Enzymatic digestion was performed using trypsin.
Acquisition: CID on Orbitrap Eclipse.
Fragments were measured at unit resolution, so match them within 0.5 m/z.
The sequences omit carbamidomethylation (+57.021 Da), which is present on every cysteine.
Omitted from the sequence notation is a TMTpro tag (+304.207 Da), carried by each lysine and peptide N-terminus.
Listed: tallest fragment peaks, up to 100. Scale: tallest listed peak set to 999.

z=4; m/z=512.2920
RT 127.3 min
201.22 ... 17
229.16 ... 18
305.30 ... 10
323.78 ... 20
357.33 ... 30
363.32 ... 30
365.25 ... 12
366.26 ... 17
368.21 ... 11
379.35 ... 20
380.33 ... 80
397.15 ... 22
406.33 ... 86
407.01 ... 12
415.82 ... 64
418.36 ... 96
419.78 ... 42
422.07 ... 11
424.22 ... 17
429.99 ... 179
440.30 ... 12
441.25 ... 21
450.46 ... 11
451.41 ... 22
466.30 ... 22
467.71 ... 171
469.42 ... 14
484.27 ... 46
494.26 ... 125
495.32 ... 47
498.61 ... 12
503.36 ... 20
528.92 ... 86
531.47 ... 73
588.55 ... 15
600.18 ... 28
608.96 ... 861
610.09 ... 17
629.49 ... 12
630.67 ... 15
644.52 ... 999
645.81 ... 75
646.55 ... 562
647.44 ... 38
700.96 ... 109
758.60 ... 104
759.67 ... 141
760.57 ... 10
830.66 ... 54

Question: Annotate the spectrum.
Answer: 451.41 (y1 +K), 363.32 (y3++ +HH), 419.78 (y4++ +I), 528.92 (y5++ +W(diox)), 608.96 (y6++ +C), 406.33 (y6+++), 644.52 (y7++ +A), 429.99 (y7+++), 700.96 (y8++ +I), 467.71 (y8+++), 758.60 (y9++ +D), 418.36 (b1 +L), 531.47 (b2 +L), 646.55 (b3 +D), 759.67 (b4 +I), 380.33 (b4++), 830.66 (b5 +A), 415.82 (b5++), 647.44 (b3 iso1), 760.57 (b4 iso1)

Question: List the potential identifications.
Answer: LLDIACW(diox)IHHK
Confidence in the match: 90%

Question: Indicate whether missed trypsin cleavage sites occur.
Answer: It has none.

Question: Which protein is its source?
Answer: Cathepsin D (CTSD, P07339), residues 112 to 122.

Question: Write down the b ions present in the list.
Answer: b1, b2, b3, b4 and b5.